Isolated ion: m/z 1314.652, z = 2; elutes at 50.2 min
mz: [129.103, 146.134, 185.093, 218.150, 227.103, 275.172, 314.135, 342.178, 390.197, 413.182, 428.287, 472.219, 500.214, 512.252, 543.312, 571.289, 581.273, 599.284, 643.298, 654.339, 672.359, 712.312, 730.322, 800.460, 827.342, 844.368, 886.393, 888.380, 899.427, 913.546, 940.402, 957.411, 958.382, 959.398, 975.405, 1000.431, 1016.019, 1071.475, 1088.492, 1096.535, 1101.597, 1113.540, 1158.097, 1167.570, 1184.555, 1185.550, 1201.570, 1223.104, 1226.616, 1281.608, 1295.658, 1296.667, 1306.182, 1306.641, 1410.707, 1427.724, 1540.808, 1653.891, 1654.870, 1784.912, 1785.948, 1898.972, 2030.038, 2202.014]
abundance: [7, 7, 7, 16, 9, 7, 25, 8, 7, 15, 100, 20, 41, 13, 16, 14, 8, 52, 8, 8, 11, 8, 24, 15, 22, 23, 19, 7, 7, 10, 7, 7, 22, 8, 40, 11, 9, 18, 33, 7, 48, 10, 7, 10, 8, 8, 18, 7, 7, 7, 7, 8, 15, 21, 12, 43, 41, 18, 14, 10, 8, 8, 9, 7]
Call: SPEWVMNMILNPDGMLKEDPIAK
Certainty: very strong
Next best: n/a
Mods: none
Molecular formula: C116H186N28O35S3
Theoretical neutral mass: 2627.2798 Da
Share of listed intensity explained: 79%
Backbone bonds with an ion: 16 of 22
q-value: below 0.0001
Species: Cellulophaga lytica
Neutral mass: 2627.289 Da
Order taken from the database: S1-P2, N11-D13, G14-M15, P20-I21, A22-K23
Fragment assignments: {"218.150": "y2", "428.287": "y4", "543.312": "y5", "672.359": "y6", "800.460": "y7", "913.546": "y8", "1101.597": "y10", "1427.724": "y13", "1540.808": "y14", "1653.891": "y15", "1784.912": "y16", "1898.972": "y17", "2030.038": "y18", "1158.097": "y20(2+)", "185.093": "b2", "314.135": "b3", "500.214": "b4", "599.284": "b5", "730.322": "b6", "844.368": "b7", "975.405": "b8", "1088.492": "b9", "1201.570": "b10", "129.103": "y1-H2O", "654.339": "y6-H2O", "1295.658": "y12-H2O", "1296.667": "y12-NH3", "1410.707": "y13-NH3", "581.273": "b5-H2O", "712.312": "b6-H2O", "827.342": "b7-NH3", "957.411": "b8-H2O", "958.382": "b8-NH3", "1071.475": "b9-NH3", "1184.555": "b10-NH3", "472.219": "a4", "571.289": "a5", "227.103": "int PE", "413.182": "int PEW", "512.252": "int PEWV", "1185.550": "b10-NH3 iso1"}

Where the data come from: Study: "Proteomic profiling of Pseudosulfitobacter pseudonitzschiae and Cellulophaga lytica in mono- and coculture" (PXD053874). Organisms in this study: Cellulophaga lytica and Pseudosulfitobacter pseudonitzschiae. The sample: material: cells from agar colonies; medium: RMAR agar (1.2% agar). Cleaved with trypsin. Acquisition: HCD on Orbitrap Exploris 480.